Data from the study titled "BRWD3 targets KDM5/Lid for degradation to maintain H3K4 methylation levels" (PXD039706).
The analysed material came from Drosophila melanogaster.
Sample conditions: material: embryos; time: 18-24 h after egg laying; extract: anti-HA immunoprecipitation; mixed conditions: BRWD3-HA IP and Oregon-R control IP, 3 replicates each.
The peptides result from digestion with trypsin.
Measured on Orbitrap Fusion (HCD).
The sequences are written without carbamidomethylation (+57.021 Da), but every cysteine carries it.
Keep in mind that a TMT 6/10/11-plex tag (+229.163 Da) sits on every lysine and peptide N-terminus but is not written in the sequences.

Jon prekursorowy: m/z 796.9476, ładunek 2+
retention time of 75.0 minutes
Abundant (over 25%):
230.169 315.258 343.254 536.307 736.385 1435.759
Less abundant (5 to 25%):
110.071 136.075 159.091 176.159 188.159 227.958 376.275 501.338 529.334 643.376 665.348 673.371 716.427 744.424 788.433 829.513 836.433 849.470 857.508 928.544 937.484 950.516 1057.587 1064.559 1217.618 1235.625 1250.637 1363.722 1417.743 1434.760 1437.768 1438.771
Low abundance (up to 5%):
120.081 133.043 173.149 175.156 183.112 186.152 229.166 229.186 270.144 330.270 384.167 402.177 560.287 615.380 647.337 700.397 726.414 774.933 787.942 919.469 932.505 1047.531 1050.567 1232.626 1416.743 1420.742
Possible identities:
1. LWNTLAECK 99%
PTMs: only the fixed ones
Molecular formula: C66[13C]8H119N15[15N]2O19S
Monoisotopic mass: 1591.8798 Da
Precursor error: +0.5 ppm
Matched intensity: 75%
Cleavages seen: 8 of 8
Source protein: Small ribosomal subunit protein RACK1 (Rack1, O18640)
Protein positions: 132-140
Taxon: Drosophila melanogaster
Residues the ladder does not order: none
Peak assignments: 133.043 = C(cam) immonium, 159.091 = W immonium, 230.169 = cleaved tag, 315.258 = a1, 343.254 = b1, 376.275 = y1, 384.167 = int(WNT-H2O), 402.177 = int(WNT), 501.338 = a2, 529.334 = b2, 536.307 = y2, 615.380 = a3, 643.376 = b3, 647.337 = y3-H2O, 665.348 = y3, 716.427 = a4, 726.414 = b4-H2O, 736.385 = y4, 744.424 = b4, 787.942 = precursor-H2O²⁺, 788.433 = precursor-NH3²⁺, 829.513 = a5, 849.470 = y5, 857.508 = b5, 928.544 = b6, 932.505 = y6-H2O, 950.516 = y6, 1047.531 = y7-NH3, 1057.587 = b7, 1064.559 = y7, 1217.618 = b8, 1232.626 = y8-H2O, 1250.637 = y8